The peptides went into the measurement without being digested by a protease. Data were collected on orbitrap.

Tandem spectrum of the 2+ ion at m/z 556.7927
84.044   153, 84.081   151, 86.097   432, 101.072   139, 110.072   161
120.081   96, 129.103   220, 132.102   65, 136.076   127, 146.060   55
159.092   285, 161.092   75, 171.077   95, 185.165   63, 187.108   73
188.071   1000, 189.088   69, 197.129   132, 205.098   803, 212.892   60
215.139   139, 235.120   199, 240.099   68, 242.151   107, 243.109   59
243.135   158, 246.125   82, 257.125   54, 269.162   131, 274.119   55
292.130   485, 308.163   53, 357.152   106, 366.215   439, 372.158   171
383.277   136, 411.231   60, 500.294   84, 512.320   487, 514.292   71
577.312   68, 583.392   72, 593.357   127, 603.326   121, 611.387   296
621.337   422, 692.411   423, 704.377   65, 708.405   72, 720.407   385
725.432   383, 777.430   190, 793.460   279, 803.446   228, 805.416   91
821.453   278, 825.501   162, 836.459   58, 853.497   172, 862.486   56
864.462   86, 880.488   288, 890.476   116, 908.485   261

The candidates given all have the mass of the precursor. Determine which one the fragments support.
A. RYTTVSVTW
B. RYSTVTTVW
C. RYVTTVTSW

C
Tally of matched b and y ions: 3 for A, 2 for B and 7 for C.

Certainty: 0.99
Assigned peaks: y1 (205.098) | y2 (292.130) | b5 (621.337) | b6 (720.407) | b7 (821.453) | b7²⁺ (411.231) | b8 (908.485) | y2-H2O (274.119) | b5-H2O (603.326) | b7-H2O (803.446) | b8-H2O (890.476) | a6 (692.411) | a7 (793.460) | a8 (880.488) | imm(Y) (136.076) | imm(W) (159.092)